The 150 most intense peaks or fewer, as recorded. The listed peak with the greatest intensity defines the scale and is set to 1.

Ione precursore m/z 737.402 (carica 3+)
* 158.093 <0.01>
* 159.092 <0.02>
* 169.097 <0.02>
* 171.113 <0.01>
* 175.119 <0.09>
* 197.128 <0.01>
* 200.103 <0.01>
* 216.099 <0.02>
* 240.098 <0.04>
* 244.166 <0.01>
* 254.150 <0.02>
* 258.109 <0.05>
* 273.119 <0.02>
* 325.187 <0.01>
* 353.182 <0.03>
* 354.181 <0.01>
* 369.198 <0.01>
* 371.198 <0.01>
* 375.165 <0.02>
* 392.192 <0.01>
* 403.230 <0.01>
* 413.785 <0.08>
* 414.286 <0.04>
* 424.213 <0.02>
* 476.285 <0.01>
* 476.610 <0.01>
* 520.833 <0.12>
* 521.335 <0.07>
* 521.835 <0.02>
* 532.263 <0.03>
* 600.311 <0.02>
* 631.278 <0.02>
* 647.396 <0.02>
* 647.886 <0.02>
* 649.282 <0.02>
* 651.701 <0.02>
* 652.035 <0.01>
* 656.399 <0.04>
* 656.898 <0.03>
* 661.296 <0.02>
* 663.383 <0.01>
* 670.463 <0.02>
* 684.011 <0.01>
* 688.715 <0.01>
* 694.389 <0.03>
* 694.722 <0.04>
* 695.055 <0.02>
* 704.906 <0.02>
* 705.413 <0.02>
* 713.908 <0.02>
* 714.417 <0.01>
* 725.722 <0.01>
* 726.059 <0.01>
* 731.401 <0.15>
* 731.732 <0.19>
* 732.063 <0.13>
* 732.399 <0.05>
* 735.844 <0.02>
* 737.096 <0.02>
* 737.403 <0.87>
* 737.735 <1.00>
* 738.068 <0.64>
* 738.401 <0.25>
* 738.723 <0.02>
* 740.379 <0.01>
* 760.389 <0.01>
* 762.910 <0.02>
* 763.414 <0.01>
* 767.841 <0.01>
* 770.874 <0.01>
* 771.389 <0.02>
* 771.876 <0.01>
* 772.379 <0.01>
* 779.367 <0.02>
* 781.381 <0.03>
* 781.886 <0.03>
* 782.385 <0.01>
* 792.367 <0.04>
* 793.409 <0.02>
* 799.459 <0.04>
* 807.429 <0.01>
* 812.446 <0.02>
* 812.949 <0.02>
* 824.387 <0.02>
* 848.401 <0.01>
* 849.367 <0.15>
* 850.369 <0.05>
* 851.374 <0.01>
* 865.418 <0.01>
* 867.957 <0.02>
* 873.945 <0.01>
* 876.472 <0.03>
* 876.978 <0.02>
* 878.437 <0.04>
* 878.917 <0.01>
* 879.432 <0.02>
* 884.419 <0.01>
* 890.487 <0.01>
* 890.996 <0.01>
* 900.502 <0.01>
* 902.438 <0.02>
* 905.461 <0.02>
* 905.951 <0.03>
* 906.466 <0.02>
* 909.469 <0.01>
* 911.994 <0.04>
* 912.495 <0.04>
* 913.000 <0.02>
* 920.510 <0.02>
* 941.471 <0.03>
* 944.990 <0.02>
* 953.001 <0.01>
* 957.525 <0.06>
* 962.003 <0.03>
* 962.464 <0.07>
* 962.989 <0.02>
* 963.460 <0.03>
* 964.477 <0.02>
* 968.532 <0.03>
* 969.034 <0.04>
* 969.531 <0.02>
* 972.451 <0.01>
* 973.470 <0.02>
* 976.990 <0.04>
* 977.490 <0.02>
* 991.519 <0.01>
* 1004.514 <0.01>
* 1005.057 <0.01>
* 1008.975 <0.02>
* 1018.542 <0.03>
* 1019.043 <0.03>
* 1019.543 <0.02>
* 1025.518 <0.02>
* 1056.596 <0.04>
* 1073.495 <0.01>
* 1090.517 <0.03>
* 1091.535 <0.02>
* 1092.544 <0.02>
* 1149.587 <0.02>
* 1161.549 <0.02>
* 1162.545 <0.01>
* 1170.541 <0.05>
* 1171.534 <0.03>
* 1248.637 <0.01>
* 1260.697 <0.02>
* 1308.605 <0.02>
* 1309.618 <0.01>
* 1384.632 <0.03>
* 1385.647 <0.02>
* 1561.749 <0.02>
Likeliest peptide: EQLAQVDDRDVDRVVAIIR (confidence 99%)
PTMs: none | Formula: C93H160N30O32 | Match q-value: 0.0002 | Residues whose order the peaks leave open: A4-D7, R9-D10, V11-D12, V14-A16
What each peak is: precursor 3+ isotope 737.735; precursor 3+ 737.403; precursor 3+ 2nd isotope 738.068; precursor 3+ 3rd isotope 738.401; precursor-H2O 3+ isotope 731.732; precursor-H2O 3+ 731.401; precursor-H2O 3+ 2nd isotope 732.063; y9 2+ 520.833; y1 175.119; y7 2+ 413.785; y9 2+ isotope 521.335; b10 1170.541; precursor-H2O 3+ 3rd isotope 732.399; b2 258.109; y16-NH3 2+ isotope 912.495; y16-NH3 2+ 911.994; y11 2+ 656.399; y7 2+ isotope 414.286; b2-H2O 240.098; y18 3+ isotope 694.722; y17-NH3 2+ isotope 969.034; y11 2+ isotope 656.898; y18 3+ 694.389; b17 2+ 962.003; y17-NH3 2+ 968.532; b18 2+ 1018.542; b18 2+ isotope 1019.043; b3-H2O 353.182; b10 isotope 1171.534; y15-NH3 2+ 876.472; b12 1384.632; y15-NH3 2+ isotope 876.978; y14-NH3 2+ 812.446; y11-NH3 2+ 647.886; y13-NH3 2+ 762.910; y17-NH3 2+ 2nd isotope 969.531; y12 2+ 713.908; b12 isotope 1385.647; y6 670.463; y16-NH3 2+ 2nd isotope 913.000; y17 3+ 651.701; y14-NH3 2+ isotope 812.949; b16 2+ 905.461; y11-H2O 2+ 647.396; y12-H2O 2+ isotope 705.413; y12-H2O 2+ 704.906; y9 2+ 2nd isotope 521.835; y16 2+ 920.510; b18 2+ 2nd isotope 1019.543; y18 3+ 2nd isotope 695.055; y17 3+ isotope 652.035; y13-NH3 2+ isotope 763.414; b17-H2O 2+ 953.001; b3 371.198; internal AQ 200.103; y1-NH3 158.093; internal VA 171.113; b13 2+ 770.874

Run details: This sample is of Frankia alni ACN14a origin. Proteomic profiling of the nitrogen-fixing actinobacterium Frankia alni ACN14a to define proteins involved in its molecular dialogue with its actinorhizal plant host. Proteins briefly run into SDS-PAGE, excised as a single band, trypsin-digested; peptides analysed by nanoLC-MS/MS on a Q Exactive HF. Recorded for this sample: strain: ACN14a. The proteins were cleaved with trypsin.